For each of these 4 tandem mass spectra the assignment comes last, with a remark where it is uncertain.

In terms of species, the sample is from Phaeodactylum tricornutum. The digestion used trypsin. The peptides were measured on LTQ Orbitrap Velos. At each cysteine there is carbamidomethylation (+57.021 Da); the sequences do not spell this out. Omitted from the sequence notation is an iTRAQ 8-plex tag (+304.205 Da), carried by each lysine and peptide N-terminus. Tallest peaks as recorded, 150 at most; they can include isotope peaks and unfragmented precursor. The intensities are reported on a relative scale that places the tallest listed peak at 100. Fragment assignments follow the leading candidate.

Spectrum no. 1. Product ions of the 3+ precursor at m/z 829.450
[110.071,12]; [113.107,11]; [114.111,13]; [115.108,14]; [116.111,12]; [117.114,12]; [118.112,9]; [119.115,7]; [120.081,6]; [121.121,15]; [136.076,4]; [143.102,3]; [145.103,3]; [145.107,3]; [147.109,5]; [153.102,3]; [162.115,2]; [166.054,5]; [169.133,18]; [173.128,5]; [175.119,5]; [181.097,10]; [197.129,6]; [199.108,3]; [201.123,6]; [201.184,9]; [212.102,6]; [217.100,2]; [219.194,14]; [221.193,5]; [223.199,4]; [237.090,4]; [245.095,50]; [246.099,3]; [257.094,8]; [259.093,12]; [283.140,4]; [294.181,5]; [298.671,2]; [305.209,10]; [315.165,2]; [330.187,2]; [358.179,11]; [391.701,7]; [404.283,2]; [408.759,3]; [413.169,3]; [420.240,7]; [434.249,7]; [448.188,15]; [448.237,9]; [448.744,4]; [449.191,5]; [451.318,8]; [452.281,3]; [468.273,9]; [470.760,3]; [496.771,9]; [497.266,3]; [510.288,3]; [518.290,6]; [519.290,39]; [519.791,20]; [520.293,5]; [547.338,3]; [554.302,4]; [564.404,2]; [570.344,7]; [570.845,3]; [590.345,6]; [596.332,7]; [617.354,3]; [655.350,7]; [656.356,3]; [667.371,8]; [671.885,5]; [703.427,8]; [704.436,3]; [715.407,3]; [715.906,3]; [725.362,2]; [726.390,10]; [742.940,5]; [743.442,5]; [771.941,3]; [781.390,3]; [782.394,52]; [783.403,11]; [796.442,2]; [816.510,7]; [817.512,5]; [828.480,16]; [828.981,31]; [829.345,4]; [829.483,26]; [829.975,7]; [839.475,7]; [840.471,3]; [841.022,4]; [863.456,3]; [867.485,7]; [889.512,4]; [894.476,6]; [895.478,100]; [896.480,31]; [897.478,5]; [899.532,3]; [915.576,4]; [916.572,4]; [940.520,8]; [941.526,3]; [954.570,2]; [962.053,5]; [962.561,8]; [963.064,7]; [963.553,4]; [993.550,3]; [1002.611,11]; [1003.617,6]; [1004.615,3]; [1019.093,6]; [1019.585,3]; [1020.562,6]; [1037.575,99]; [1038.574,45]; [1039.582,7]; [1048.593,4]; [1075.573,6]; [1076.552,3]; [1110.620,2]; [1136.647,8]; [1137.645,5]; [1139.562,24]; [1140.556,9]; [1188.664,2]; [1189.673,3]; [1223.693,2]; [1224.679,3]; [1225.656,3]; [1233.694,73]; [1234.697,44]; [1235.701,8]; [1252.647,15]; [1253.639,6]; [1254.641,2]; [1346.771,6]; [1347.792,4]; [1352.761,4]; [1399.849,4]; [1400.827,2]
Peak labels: 175.119 -> y1 +R, 518.290 -> y4 +TLE, 655.350 -> y5 +H, 726.390 -> y6 +A, 839.475 -> y7 +L, 420.240 -> y7 2+, 940.520 -> y8 +T, 470.760 -> y8 2+, 1037.575 -> y9 +P, 519.290 -> y9 2+, 1136.647 -> y10 +V, 1233.694 -> y11 +P, 617.354 -> y11 2+, 1346.771 -> y12 +L, 468.273 -> b1 +Y, 596.332 -> b2 +Q, 667.371 -> b3 +A, 782.394 -> b4 +D, 895.478 -> b5 +L, 1139.562 -> b7 +PM(ox), 1252.647 -> b8 +L, 1020.562 -> y9-NH3, 510.288 -> y9-H2O 2+, 1075.573 -> b7-CH4SO, 867.485 -> a5, 169.133 -> internal PV-CO, 181.097 -> internal PT-H2O, 197.129 -> internal PV, 199.108 -> internal PT, 217.100 -> internal PM(ox)-CO, 245.095 -> internal PM(ox), 294.181 -> internal PVP, 358.179 -> internal LPM(ox), 554.302 -> internal PM(ox)LPV, 110.071 -> H immonium, 136.076 -> Y immonium, 113.107 -> reporter ion, 114.111 -> reporter ion, 115.108 -> reporter ion, 116.111 -> reporter ion, 117.114 -> reporter ion, 118.112 -> reporter ion, 119.115 -> reporter ion, 121.121 -> reporter ion, 246.099 -> internal PM(ox) isotope, 519.791 -> y9 2+ isotope, 520.293 -> y9 2+ 2nd isotope, 656.356 -> y5 isotope, 783.403 -> b4 isotope, 840.471 -> y7 isotope, 896.480 -> b5 isotope, 897.478 -> b5 2nd isotope, 941.526 -> y8 isotope, 1038.574 -> y9 isotope, 1039.582 -> y9 2nd isotope, 1137.645 -> y10 isotope, 1140.556 -> b7 isotope, 1234.697 -> y11 isotope, 1235.701 -> y11 2nd isotope
Sequence: YQADLPM(ox)LPVPTLAHTLER with an M+1 precursor, confident
Matched intensity: 66%
Cleavages seen: 15 of 18
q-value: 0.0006

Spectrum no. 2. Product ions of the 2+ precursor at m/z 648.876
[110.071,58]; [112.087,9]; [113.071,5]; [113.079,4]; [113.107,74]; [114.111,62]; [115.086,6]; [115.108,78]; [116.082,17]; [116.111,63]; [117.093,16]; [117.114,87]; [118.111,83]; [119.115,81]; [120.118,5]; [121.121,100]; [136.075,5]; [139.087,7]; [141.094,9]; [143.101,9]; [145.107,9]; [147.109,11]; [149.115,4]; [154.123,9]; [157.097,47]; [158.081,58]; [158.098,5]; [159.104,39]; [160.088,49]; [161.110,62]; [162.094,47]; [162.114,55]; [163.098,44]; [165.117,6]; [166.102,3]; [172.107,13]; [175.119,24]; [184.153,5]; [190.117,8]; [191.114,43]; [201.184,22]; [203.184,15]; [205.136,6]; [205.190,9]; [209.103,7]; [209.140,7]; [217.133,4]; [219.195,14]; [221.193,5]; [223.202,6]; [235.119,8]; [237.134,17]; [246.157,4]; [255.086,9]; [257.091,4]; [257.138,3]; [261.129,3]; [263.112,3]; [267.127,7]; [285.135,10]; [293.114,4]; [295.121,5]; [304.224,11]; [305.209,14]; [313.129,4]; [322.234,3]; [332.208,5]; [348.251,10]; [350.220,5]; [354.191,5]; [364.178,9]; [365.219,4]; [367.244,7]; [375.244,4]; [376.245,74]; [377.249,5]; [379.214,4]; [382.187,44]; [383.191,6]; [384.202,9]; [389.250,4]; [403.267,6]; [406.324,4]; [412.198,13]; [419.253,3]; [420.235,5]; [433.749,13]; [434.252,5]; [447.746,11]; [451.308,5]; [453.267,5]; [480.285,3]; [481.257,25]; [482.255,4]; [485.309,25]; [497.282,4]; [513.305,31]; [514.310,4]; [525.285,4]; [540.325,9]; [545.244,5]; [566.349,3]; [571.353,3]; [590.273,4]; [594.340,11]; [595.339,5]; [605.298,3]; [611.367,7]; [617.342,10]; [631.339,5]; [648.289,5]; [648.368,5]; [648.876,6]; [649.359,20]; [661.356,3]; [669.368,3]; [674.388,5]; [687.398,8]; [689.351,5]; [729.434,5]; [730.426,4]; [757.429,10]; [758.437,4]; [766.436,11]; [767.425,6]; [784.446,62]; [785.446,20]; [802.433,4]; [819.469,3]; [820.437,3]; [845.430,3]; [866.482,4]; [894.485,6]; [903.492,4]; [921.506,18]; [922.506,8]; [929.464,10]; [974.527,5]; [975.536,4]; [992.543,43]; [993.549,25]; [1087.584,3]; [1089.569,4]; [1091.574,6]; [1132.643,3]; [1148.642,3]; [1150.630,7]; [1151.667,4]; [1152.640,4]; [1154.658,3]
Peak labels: nothing assigned
Sequence: unknown

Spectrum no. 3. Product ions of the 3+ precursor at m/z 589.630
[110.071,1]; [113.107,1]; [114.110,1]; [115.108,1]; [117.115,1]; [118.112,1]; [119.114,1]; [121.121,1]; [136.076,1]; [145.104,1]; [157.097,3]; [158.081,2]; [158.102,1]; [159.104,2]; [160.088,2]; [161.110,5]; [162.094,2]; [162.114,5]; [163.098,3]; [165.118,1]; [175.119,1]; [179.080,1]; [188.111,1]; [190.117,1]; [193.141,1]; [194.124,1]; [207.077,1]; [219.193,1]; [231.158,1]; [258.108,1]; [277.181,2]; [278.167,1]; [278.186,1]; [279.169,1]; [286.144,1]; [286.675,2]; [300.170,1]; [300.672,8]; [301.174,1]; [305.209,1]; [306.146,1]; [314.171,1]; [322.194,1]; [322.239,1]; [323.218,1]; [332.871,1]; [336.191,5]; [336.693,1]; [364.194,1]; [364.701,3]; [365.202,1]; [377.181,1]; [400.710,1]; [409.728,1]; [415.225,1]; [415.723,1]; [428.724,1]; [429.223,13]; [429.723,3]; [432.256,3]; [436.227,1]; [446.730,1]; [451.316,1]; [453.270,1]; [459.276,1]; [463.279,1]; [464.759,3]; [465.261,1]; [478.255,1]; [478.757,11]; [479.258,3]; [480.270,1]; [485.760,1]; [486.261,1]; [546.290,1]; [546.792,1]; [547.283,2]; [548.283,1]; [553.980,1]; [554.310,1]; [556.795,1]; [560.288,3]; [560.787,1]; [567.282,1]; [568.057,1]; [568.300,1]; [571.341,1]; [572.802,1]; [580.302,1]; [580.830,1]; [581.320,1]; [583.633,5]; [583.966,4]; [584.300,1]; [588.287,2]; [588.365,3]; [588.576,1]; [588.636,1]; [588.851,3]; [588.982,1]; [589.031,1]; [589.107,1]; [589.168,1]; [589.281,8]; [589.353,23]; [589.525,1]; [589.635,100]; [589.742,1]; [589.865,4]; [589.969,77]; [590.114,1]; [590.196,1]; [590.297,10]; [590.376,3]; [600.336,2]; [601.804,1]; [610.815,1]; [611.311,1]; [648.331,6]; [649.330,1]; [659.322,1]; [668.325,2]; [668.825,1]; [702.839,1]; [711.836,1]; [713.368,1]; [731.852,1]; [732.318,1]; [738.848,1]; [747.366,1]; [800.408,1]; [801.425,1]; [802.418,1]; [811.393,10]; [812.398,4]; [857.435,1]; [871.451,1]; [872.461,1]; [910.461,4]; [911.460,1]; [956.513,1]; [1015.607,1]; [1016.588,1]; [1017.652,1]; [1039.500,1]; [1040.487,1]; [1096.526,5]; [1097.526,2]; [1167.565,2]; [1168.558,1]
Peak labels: 175.119 -> y1 +R, 432.256 -> y4 +SAV, 547.283 -> y5 +D, 648.331 -> y6 +T, 811.393 -> y7 +Y, 910.461 -> y8 +V, 1039.500 -> y9 +Q(deam), 1096.526 -> y10 +G, 1167.565 -> y11 +A, 463.279 -> b2 +TG, 600.336 -> b3 +H, 300.672 -> b3 2+, 336.191 -> b4 2+ +A, 364.701 -> b5 2+ +G, 857.435 -> b6 +Q(deam), 429.223 -> b6 2+, 956.513 -> b7 +V, 478.757 -> b7 2+, 560.288 -> b8 2+ +Y, 610.815 -> b9 2+ +T, 668.325 -> b10 2+ +D, 711.836 -> b11 2+ +S, 747.366 -> b12 2+ +A, 415.225 -> y4-NH3, 446.730 -> y8-H2O 2+, 601.804 -> b9-H2O 2+, 659.322 -> b10-H2O 2+, 702.839 -> b11-H2O 2+, 738.848 -> b12-NH3 2+, 583.633 -> precursor-H2O 3+, 589.635 -> precursor 3+, 258.108 -> internal AGQ(deam), 110.071 -> H immonium, 136.076 -> Y immonium, 305.209 -> tag ion, 113.107 -> reporter ion, 114.110 -> reporter ion, 115.108 -> reporter ion, 117.115 -> reporter ion, 118.112 -> reporter ion, 119.114 -> reporter ion, 121.121 -> reporter ion, 301.174 -> b3 2+ isotope, 336.693 -> b4 2+ isotope, 365.202 -> b5 2+ isotope, 429.723 -> b6 2+ isotope, 479.258 -> b7 2+ isotope, 548.283 -> y5 isotope, 560.787 -> b8 2+ isotope, 583.966 -> precursor-H2O 3+ isotope, 584.300 -> precursor-H2O 3+ 2nd isotope, 589.969 -> precursor 3+ isotope, 611.311 -> b9 2+ isotope, 649.330 -> y6 isotope, 668.825 -> b10 2+ isotope, 812.398 -> y7 isotope, 911.460 -> y8 isotope, 1097.526 -> y10 isotope, 1168.558 -> y11 isotope
Sequence: TGHAGQ(deam)VYTDSAVR, confident
Matched intensity: 69%
Cleavages seen: 12 of 13
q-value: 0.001

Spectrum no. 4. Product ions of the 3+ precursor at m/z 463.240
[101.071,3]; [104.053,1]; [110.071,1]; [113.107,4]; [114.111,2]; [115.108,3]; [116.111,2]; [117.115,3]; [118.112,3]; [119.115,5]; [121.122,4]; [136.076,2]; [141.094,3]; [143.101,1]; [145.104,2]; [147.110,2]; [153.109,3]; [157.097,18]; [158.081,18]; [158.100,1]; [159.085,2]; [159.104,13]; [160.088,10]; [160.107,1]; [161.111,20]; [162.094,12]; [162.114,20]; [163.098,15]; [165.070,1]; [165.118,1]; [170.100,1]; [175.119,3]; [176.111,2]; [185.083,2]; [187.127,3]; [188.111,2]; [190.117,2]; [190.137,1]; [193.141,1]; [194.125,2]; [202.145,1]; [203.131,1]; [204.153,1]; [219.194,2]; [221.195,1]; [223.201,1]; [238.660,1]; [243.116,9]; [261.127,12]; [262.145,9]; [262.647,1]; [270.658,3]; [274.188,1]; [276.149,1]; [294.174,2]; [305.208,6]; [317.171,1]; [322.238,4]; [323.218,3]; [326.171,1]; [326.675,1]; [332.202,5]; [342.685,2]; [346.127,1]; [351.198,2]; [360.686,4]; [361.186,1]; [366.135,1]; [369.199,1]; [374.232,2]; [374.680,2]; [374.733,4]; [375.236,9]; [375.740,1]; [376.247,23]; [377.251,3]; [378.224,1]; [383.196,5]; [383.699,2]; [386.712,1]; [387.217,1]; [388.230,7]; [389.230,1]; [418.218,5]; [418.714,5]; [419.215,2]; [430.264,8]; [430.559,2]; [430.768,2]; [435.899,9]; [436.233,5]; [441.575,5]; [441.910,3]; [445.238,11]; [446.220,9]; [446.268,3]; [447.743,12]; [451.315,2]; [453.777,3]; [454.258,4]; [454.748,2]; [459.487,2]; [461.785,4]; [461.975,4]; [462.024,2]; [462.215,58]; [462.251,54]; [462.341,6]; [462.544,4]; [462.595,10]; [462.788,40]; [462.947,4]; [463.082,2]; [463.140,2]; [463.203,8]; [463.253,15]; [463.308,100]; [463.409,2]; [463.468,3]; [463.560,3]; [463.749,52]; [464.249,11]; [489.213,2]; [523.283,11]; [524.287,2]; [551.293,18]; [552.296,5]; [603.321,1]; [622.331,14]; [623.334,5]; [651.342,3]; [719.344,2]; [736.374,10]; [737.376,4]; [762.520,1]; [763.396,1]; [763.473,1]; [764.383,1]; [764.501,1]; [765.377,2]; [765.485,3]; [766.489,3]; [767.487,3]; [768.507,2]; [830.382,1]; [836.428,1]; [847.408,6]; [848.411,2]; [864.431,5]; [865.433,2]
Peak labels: 175.119 -> y1 +R, 274.188 -> y2 +V, 388.230 -> y3 +N, 551.293 -> y4 +Y, 276.149 -> y4 2+, 622.331 -> y5 +A, 736.374 -> y6 +N, 864.431 -> y7 +Q, 376.247 -> b1 +A, 523.283 -> b2 +M(ox), 651.342 -> b3 +Q, 765.377 -> b4 +N, 836.428 -> b5 +A, 719.344 -> y6-NH3, 847.408 -> y7-NH3, 441.575 -> precursor-CH4SO 3+, 101.071 -> Q immonium, 104.053 -> M immonium, 136.076 -> Y immonium, 113.107 -> reporter ion, 114.111 -> reporter ion, 115.108 -> reporter ion, 116.111 -> reporter ion, 117.115 -> reporter ion, 118.112 -> reporter ion, 119.115 -> reporter ion, 121.122 -> reporter ion, 377.251 -> b1 isotope, 389.230 -> y3 isotope, 441.910 -> precursor-CH4SO 3+ isotope, 524.287 -> b2 isotope, 552.296 -> y4 isotope, 623.334 -> y5 isotope, 737.376 -> y6 isotope, 848.411 -> y7-NH3 isotope, 865.433 -> y7 isotope
Sequence: AM(ox)QNAYNVR with an M+1 precursor, confident
Matched intensity: 18%
Cleavages seen: 8 of 8
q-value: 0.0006